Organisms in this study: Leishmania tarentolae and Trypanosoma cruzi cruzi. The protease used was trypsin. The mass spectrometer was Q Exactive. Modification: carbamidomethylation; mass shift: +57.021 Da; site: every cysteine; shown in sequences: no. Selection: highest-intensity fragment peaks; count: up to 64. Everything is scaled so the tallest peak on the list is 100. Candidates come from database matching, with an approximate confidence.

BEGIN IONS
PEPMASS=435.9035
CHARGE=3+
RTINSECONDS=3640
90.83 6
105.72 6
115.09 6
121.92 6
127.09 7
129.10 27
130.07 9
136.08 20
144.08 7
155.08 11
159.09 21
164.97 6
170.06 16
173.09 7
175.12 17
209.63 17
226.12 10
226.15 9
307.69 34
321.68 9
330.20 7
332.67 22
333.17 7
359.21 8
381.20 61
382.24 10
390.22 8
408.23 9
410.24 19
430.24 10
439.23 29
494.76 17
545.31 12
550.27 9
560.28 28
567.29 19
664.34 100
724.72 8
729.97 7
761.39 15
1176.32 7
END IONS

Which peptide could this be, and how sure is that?
YKGPVPPQYTR
Confidence: confident
Next best: none in contention

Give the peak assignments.
127.09 -> internal-GP-CO, 136.08 -> imm. Y, 155.08 -> internal-GP, 175.12 -> y1, 226.12 -> internal-PQ, 321.68 -> b6++, 332.67 -> y5++, 381.20 -> y6++, 382.24 -> internal-KGPV, 439.23 -> y3, 545.31 -> b5, 550.27 -> y4-NH3, 567.29 -> y4, 664.34 -> y5, 761.39 -> y6

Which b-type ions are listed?
b5 and b6.

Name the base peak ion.
mz=664.34; ion=y5; description=the last 5 residues (PQYTR), charge 1+